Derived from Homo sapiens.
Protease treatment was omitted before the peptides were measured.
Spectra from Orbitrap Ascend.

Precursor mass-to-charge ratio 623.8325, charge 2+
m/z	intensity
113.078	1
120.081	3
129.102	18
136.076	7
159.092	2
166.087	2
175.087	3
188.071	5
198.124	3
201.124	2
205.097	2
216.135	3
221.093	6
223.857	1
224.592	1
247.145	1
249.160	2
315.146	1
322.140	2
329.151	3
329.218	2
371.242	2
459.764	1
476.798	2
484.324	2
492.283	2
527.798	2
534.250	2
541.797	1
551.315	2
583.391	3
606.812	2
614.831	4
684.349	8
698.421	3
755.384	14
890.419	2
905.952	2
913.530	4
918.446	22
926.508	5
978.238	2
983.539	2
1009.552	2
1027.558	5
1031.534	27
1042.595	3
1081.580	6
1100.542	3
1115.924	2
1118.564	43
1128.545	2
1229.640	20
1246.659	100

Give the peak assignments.
166.087 y1, 329.151 y2, 684.349 y5, 755.384 y6, 918.446 y7, 1031.534 y8, 1118.564 y9, 216.135 b2, 329.218 b3, 492.283 b4, 459.764 b8++, 1081.580 b9, 198.124 b2-H2O, 614.831 p-H2O++, 1246.659 p, 201.124 internal SL, 120.081 immonium F, 136.076 immonium Y

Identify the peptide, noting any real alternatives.
1. KSLYAARQYF (confident, 99%)

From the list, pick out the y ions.
y1, y2, y5, y6, y7, y8 and y9.

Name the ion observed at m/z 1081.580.
m/z 1081.580 is b9: the first 9 residues (KSLYAARQY), charge 1+.

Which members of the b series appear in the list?
b2, b3, b4, b8 and b9.

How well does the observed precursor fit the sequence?
Compared with the calculated m/z (623.8326), the error amounts to -0.1 ppm.